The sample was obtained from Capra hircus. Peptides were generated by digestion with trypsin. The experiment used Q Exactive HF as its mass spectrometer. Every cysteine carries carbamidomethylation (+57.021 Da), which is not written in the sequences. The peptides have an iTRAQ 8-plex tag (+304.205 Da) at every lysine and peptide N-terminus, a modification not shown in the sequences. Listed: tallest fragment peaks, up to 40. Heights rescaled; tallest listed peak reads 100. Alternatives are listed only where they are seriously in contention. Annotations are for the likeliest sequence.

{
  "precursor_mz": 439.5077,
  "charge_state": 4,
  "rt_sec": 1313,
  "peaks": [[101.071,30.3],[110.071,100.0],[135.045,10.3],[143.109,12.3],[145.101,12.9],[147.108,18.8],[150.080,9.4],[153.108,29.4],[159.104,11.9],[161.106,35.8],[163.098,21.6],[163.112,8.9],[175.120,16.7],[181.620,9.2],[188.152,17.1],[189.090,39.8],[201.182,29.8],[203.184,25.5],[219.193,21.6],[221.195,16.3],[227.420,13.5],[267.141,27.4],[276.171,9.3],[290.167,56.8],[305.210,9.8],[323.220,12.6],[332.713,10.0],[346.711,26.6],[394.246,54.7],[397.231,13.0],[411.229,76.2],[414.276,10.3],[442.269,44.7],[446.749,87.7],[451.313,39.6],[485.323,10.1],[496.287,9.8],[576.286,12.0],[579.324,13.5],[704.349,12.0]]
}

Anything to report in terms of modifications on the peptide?
None.

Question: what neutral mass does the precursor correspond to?
Multiplying (m/z − 1.00728) by 4 gives a neutral mass of 1754.002 Da.

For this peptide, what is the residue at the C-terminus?
It is lysine (K).

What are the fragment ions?
* 101.07 = immonium Q
* 110.07 = immonium H
* 290.17 = b2(2+)
* 305.21 = cleaved tag
* 346.71 = b3(2+)
* 411.23 = b4(2+)
* 414.28 = a1
* 442.27 = b1
* 446.75 = b5(2+)
* 451.31 = y1
* 496.29 = b6(2+)
* 579.32 = b2

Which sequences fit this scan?
HHLEAVQNAK, 0.99

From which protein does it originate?
Bridging integrator 2 (BIN2, A0A452DP63), residues 152 to 161; it is shared, with other genes numbering 3.

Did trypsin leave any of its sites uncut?
Missed cleavages: none.

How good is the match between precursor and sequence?
The mass error is -1.8 ppm, as the calculated m/z is 439.5085.

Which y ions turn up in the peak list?
y1.